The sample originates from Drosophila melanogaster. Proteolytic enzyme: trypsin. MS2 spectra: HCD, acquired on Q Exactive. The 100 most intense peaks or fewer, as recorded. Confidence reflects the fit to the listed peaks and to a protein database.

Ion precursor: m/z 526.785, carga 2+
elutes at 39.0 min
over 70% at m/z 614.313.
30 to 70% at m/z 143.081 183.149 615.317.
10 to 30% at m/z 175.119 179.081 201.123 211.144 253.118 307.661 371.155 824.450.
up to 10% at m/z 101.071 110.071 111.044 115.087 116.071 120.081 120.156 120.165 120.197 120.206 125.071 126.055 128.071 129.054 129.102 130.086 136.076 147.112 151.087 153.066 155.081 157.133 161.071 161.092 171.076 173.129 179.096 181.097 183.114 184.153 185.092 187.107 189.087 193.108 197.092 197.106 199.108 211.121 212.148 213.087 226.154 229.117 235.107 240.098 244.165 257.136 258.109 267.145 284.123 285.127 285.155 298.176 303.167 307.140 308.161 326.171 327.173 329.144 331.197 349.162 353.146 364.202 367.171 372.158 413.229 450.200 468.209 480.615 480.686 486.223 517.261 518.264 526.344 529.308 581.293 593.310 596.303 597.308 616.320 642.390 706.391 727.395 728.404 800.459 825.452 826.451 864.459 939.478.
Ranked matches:
1) IDPIPGESPK | very high
Molecular formula: C47H77N11O16; Theoretical neutral mass: 1051.5550 Da; Share of listed intensity explained: 44%; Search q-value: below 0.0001; Precursor neutral mass: 1051.555 Da
Peak assignments: 147.11 is y1+; 244.17 is y2+; 331.20 is y3+; 517.26 is y5+; 614.31 is y6+; 307.66 is y6++; 727.40 is y7+; 364.20 is y7++; 824.45 is y8+; 939.48 is y9+; 229.12 is b2+; 326.17 is b3+; 129.10 is y1-H2O+; 130.09 is y1-NH3+; 226.15 is y2-H2O+; 596.30 is y6-H2O+; 201.12 is a2+; 298.18 is a3+; 284.12 is PGE internal; 371.16 is PGES internal; 468.21 is PGESP internal; 581.29 is PIPGES internal; 285.13 is PGE internal 13C; 308.16 is y6++ 13C; 327.17 is b3+ 13C; 372.16 is PGES internal 13C; 518.26 is y5+ 13C; 597.31 is y6-H2O+ 13C; 615.32 is y6+ 13C; 616.32 is y6+ 13C2; 728.40 is y7+ 13C; 825.45 is y8+ 13C; 826.45 is y8+ 13C2